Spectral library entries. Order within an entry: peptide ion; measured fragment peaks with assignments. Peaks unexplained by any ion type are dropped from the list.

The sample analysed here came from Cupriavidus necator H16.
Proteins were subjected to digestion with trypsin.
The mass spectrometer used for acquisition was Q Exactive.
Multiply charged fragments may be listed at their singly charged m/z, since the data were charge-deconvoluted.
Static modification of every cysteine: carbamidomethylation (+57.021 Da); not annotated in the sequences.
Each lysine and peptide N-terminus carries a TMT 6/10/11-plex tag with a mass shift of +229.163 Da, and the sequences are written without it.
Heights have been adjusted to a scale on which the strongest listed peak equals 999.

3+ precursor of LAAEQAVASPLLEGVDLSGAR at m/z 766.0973
101.072  132 <imm. Q>
102.056  101 <imm. E>
112.088  53 <imm. R-NH3>
158.093  63 <y1-NH3>
175.120  263 <y1>
230.171  562 <tag ion>
298.177  56 <internal SPL>
324.230  67 <internal PLL>
343.257  86 <b1>
390.212  55 <y4>
414.293  144 <b2>
485.330  272 <b3>
503.295  295 <y5>
614.374  485 <b4>
618.324  80 <y6>
742.432  730 <b5>
774.412  343 <y8>
813.469  999 <b6>
903.457  202 <y9>
912.538  185 <b7>
983.570  71 <b8>
1016.541  241 <y10>
1052.591  138 <b9-H2O>
1070.605  108 <b9>
1226.676  408 <y12>
1313.706  143 <y13>
1384.743  109 <y14>
Posterior probability: 99%

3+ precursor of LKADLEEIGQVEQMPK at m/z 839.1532
101.072  85 <imm. Q>
102.056  34 <imm. E>
186.088  79 <internal GQ>
229.120  32 <internal DL>
230.172  340 <tag ion>
237.169  35 <y2++>
240.099  30 <internal EQ-H2O>
258.110  49 <internal EQ>
315.262  32 <a1>
343.256  50 <b1>
357.179  47 <internal QVE>
376.278  207 <y1>
473.331  999 <y2>
604.371  188 <y3>
700.515  44 <b2>
715.406  52 <y4-NH3>
732.428  102 <y4>
843.464  50 <y5-H2O>
861.473  219 <y5>
886.581  607 <b4>
960.542  78 <y6>
999.667  108 <b5>
1100.713  89 <a6>
1128.707  410 <b6>
1145.622  77 <y8>
1229.755  262 <a7>
1257.750  994 <b7>
1342.842  72 <a8>
1370.836  355 <b8>
1427.855  377 <b9>
1527.920  178 <a10>
1537.907  34 <b10-H2O>
1555.914  518 <b10>
1626.985  28 <a11>
1654.983  100 <b11>
1784.026  117 <b12>
1912.084  52 <b13>
Posterior probability: 99%

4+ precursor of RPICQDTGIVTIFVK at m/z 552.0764
101.072  93 <imm. Q>
120.082  625 <imm. F>
183.114  65 <internal VT-H2O>
183.150  150 <internal PI-CO>
201.124  69 <internal VT>
211.145  96 <internal PI>
230.172  333 <tag ion>
376.278  823 <y1>
475.346  457 <y2>
605.384  130 <y3-NH3>
622.414  313 <y3>
718.469  50 <y4-NH3>
735.500  55 <y4>
999.528  328 <b6>
1100.576  103 <b7>
1129.602  62 <a8>
1139.586  62 <b8-H2O>
1157.597  999 <b8>
1242.686  401 <a9>
1270.682  736 <b9>
1369.748  231 <b10>
1452.787  449 <b11-H2O>
1470.798  101 <b11>
2205.302  135 <prec>
Posterior probability: 99%

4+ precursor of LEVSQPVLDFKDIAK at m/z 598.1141
101.072  179 <imm. Q>
102.056  71 <imm. E>
120.082  330 <imm. F>
169.135  428 <internal PV-CO>
197.130  194 <internal PV>
198.089  42 <internal SQ-H2O>
201.125  61 <internal EV-CO>
216.100  54 <internal SQ>
229.120  35 <internal EV>
230.172  546 <tag ion>
315.261  62 <a1>
343.256  174 <b1>
376.278  359 <y1>
425.242  40 <internal PVLD>
444.305  73 <a2>
447.315  433 <y2>
472.299  692 <b2>
543.374  80 <a3>
560.399  183 <y3>
571.368  465 <b3>
620.363  90 <internal DFK>
630.406  44 <a4>
640.390  438 <b4-H2O>
657.417  71 <y4-H2O>
658.400  330 <b4>
675.426  260 <y4>
733.445  35 <internal LDFK>
735.392  52 <internal DFKD>
758.465  125 <a5>
768.446  132 <b5-H2O>
786.459  563 <b5>
1032.687  157 <y5>
1179.756  561 <y6>
1294.783  480 <y7>
1407.867  999 <y8>
1506.937  177 <y9>
1603.989  560 <y10>
Posterior probability: 99%

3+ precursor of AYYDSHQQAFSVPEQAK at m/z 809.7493
101.072  87 <imm. Q>
110.072  393 <imm. H>
120.082  45 <imm. F>
199.109  43 <internal PE-CO>
200.104  22 <internal QA>
225.099  53 <internal SH>
227.104  55 <internal PE>
230.171  255 <tag ion>
257.126  38 <internal QQ>
266.126  29 <internal HQ>
273.214  27 <a1>
301.209  74 <b1>
328.163  33 <internal QQA>
353.158  33 <internal SHQ>
355.163  45 <internal PEQ>
376.277  214 <y1>
447.315  169 <y2>
464.273  62 <b2>
481.218  29 <internal SHQQ>
558.347  48 <y3-NH3>
575.373  164 <y3>
602.786  38 <b8-H2O++>
627.336  45 <b3>
704.416  84 <y4>
742.362  443 <b4>
801.469  999 <y5>
811.388  55 <b5-H2O>
829.395  314 <b5>
900.538  70 <y6>
938.460  229 <a6>
948.443  70 <b6-H2O>
966.455  364 <b6>
987.569  103 <y7>
1066.520  101 <a7>
1076.503  51 <b7-H2O>
1094.514  639 <b7>
1134.637  60 <y8>
1194.577  108 <a8>
1205.550  73 <b8-NH3>
1205.676  41 <y9>
1222.573  633 <b8>
1265.613  35 <a9>
1276.587  101 <b9-NH3>
1293.608  411 <b9>
1412.682  54 <a10>
1440.678  54 <b10>
1509.697  221 <b11-H2O>
1527.708  29 <b11>
Posterior probability: 99%